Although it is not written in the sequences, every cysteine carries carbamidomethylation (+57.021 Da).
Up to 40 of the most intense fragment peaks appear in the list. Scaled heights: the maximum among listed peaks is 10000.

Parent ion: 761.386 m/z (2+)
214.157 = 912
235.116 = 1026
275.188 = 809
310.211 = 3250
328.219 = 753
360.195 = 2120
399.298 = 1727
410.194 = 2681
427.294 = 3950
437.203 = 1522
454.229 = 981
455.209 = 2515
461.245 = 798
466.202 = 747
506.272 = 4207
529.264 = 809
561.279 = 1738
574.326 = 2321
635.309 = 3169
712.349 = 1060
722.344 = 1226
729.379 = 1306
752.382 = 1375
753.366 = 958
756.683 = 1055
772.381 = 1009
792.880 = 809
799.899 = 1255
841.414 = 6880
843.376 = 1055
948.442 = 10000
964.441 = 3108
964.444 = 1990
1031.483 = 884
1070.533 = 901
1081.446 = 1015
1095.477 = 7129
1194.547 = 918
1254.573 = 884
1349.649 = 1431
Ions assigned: y5 (635.309); y6 (722.344); y8 (948.442); y9 (1095.477); y10 (1194.547); b3 (328.219); b4 (427.294); b5 (574.326); y9-CH4SO (1031.483); b3-H2O (310.211); a4 (399.298); p-H2O^2+ (752.382); internal-LVM[+15.9949] (360.195); internal-TLVM[+15.9949] (461.245)
Top candidate: LTLVM[+15.9949]PESMSIER - 90%
Formula: C64H112N16O22S2
Share of listed intensity explained: 48%
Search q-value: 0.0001
From protein: cysteine synthase (CCNA_03740, A0A0H3CE62)
Protein positions: 110-122
Organism: Caulobacter vibrioides
Order not fixed by the main ion series: L1-L3, P6-E7, M9-R13

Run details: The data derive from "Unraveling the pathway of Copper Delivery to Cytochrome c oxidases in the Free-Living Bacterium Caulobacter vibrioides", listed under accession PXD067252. The sample under study is from Caulobacter vibrioides NA1000. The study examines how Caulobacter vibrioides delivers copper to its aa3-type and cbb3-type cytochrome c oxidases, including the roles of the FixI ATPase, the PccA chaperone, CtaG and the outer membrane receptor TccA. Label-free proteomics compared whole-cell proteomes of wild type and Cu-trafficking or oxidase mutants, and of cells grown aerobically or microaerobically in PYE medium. Experimental condition: strain: NA1000; material: whole cells. Enzymatic digestion was performed using trypsin. Mass spectrometer used: timsTOF Pro.